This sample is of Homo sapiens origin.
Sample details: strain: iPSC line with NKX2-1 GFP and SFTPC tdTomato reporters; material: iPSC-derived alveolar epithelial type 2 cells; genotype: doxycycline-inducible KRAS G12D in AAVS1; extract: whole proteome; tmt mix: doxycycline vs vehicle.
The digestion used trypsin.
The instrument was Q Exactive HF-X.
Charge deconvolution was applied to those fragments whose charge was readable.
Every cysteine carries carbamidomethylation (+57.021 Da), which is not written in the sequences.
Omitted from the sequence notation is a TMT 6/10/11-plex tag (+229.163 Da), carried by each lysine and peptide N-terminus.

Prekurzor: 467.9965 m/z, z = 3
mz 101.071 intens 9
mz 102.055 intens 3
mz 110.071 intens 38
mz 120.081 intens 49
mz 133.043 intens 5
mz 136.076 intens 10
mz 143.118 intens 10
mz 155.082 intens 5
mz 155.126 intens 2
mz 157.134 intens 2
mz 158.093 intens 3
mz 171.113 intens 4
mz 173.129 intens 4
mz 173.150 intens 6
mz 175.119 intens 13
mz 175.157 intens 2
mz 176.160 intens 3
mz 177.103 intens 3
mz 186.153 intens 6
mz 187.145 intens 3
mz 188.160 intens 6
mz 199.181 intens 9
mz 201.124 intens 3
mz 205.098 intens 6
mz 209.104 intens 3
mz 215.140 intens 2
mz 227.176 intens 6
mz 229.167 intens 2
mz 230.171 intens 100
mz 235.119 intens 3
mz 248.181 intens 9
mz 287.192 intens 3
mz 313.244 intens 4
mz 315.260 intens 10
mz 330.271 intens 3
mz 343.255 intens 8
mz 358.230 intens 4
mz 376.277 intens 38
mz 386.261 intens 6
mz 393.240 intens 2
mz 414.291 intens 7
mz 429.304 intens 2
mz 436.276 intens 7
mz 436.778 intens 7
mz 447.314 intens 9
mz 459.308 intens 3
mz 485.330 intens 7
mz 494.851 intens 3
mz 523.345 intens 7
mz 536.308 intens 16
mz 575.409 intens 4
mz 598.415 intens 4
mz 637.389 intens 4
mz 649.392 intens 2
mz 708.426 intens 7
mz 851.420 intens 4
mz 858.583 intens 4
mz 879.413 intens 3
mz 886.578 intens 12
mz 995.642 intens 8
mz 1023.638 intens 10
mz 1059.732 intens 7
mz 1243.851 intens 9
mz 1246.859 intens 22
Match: IAAIKAK, probability 0.70; alternatively LAAIKAK, probability 0.30
Observed mass: 1400.968 Da
Annotation (best match):
tag ion: 230.17
a1+: 315.26
b1+: 343.26
y1+: 376.28
b2+: 414.29
y2-H2O+: 429.30
y2+: 447.31
b3+: 485.33
y5++: 494.85
b4+: 598.42
y6+: 1059.73